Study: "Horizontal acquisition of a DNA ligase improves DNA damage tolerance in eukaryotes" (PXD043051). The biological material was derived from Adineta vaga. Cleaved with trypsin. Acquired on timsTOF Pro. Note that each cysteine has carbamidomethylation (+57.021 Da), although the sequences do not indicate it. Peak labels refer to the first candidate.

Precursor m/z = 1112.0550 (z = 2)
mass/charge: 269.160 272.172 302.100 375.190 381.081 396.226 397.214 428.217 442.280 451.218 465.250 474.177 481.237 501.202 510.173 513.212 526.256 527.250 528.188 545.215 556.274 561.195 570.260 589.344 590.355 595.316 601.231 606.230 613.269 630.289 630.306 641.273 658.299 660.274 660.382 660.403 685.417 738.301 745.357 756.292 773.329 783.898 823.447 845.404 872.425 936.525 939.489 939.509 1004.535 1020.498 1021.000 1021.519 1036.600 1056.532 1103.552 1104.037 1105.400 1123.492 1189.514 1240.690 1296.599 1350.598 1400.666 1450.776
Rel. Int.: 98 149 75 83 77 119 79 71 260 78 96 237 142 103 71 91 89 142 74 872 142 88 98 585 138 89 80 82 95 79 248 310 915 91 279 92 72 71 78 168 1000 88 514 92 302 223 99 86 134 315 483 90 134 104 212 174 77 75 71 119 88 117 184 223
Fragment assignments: 272.17 y2 | 442.28 y4 | 589.34 y5 | 660.38 y6 | 823.45 y7 | 936.53 y8 | 1450.78 y13 | 939.51 y17^2+ | 474.18 b4 | 545.22 b5 | 658.30 b6 | 773.33 b7 | 1400.67 b13 | 528.19 b5-17 | 641.27 b6-17 | 756.29 b7-17 | 630.31 a6 | 1103.55 p-17^2+ | 428.22 int(QAID)
Peptide: GCQQAIDPNGFVIYAFGLPR [uncertain]; or GCQQAIDPNGFVLYAFGLPR [uncertain]
I/L variants: identical fragment masses.
Measured neutral mass: 2222.095 Da